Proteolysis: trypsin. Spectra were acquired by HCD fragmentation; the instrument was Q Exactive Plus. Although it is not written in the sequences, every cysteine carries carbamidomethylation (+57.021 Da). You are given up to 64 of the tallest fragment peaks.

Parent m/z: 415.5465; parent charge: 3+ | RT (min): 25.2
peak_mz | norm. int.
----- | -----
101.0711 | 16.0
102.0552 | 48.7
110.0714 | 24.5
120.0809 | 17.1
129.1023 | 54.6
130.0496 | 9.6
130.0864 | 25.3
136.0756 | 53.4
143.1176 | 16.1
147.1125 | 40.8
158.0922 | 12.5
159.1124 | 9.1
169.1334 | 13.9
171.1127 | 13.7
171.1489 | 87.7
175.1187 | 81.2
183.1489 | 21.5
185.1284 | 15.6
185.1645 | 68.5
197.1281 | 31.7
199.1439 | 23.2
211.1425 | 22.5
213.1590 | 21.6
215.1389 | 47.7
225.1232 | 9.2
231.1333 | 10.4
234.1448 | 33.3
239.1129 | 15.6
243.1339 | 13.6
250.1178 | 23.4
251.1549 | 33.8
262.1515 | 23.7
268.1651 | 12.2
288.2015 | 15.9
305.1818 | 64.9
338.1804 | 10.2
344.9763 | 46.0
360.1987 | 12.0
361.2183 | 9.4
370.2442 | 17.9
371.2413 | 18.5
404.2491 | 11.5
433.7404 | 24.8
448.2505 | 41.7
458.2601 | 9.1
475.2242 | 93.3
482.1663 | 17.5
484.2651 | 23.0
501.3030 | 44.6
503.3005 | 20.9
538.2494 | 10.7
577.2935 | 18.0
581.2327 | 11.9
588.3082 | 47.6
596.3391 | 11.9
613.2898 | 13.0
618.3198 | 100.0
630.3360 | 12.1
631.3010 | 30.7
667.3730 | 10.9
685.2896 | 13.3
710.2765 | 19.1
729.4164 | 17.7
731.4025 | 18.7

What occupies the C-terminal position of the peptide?
K = lysine.

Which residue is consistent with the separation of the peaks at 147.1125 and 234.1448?
The match is serine (S): gap 87.0323, residue mass 87.0320.

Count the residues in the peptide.
11 residues in total.

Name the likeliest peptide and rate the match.
1. NYTHVEPVASK, probability 0.99

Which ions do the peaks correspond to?
102.0552 is E immonium | 110.0714 is H immonium | 129.1023 is y1-H2O | 130.0864 is y1-NH3 | 136.0756 is Y immonium | 147.1125 is y1 | 234.1448 is y2 | 250.1178 is a2 | 251.1549 is y5 2+ | 268.1651 is internal-PVA | 305.1818 is y3 | 338.1804 is internal-THV | 404.2491 is y4 | 433.7404 is y8 2+ | 484.2651 is y9 2+ | 501.3030 is y5 | 729.4164 is y7

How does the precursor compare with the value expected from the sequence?
The calculated m/z is 415.5472, so the error is -1.6 ppm.